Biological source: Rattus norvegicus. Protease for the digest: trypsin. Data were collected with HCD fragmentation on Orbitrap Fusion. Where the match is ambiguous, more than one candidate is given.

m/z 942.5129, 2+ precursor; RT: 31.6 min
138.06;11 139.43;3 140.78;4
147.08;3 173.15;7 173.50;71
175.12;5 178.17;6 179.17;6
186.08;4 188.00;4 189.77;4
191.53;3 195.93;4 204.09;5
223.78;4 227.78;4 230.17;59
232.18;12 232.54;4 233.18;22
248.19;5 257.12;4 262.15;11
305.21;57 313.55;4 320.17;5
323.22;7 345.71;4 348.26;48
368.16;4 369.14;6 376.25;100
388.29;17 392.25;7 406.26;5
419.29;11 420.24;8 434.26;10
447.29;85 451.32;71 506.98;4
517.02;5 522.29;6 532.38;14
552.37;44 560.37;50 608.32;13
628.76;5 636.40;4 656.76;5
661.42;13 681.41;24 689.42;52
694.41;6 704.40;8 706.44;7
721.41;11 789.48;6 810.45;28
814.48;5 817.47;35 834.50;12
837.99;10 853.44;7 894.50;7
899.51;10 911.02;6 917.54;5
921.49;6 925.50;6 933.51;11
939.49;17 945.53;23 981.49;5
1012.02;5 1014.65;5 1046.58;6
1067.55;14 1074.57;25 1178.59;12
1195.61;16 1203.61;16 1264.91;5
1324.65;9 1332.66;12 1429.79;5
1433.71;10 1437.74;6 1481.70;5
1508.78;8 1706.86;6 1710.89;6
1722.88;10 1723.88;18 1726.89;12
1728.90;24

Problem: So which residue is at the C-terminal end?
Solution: It is lysine (K).

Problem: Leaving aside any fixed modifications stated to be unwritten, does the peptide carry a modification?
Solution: Yes, namely a TMTpro tag on the N-terminus and a TMTpro tag on K11.

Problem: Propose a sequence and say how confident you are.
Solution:
- [+304.2071]-AALEQQEEETK[+304.2071] (prob. 0.99)

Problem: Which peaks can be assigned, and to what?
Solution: 257.12 int(QQ), 305.21 tag ion, 348.26 a1, 376.25 b1, 419.29 a2, 447.29 b2, 451.32 y1, 532.38 a3, 552.37 y2, 560.37 b3, 661.42 a4, 681.41 y3, 689.42 b4, 789.48 a5, 810.45 y4, 817.47 b5, 917.54 a6, 921.49 y5-H2O, 933.51 p-H2O^2, 939.49 y5, 945.53 b6, 1046.58 a7, 1067.55 y6, 1074.57 b7, 1178.59 y7-NH3, 1195.61 y7, 1203.61 b8, 1324.65 y8, 1332.66 b9, 1433.71 b10, 1437.74 y9, 1508.78 y10

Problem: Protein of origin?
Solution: KN motif and ankyrin repeat domains 4 (Kank4, D4A6X3), residues 381 to 391.